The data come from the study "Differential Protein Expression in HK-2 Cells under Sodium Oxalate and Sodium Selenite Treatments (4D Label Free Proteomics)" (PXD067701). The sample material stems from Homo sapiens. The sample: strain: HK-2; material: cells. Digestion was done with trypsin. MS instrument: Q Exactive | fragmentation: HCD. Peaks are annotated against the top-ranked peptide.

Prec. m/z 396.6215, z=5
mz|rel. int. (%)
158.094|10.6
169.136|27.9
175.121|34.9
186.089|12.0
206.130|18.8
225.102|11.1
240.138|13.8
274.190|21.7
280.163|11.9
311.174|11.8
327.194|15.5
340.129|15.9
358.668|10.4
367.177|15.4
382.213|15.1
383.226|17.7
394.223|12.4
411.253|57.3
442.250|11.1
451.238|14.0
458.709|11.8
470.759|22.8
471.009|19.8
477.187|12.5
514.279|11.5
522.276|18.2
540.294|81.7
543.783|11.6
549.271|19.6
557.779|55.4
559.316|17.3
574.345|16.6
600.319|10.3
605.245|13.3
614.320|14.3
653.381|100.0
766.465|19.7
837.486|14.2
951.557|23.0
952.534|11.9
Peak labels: 158.094: y1-NH3, 175.121: y1, 186.089: internal NA, 206.130: y3 2+, 225.102: internal SH, 274.190: y2, 311.174: internal PVN, 327.194: y5 2+, 340.129: internal DSH, 382.213: internal PVNA, 383.226: y10 3+, 394.223: y3-NH3, 411.253: y3, 477.187: internal DSHH, 540.294: y4, 574.345: y10 2+, 653.381: y5, 766.465: y6, 951.557: y8
Interpretation: VDSHHQKPVNAIIEHVR
ID confidence: 0.99
Precursor error: +10.8 ppm | Backbone bonds with an ion: 8 of 16 | Source protein: Staphylococcal nuclease domain-containing protein 1 (SND1, Q7KZF4) | Protein positions: 187-203 | Precursor neutral mass: 1978.071 Da | Order taken from the database: V1-K7, P8-V9, N10-A11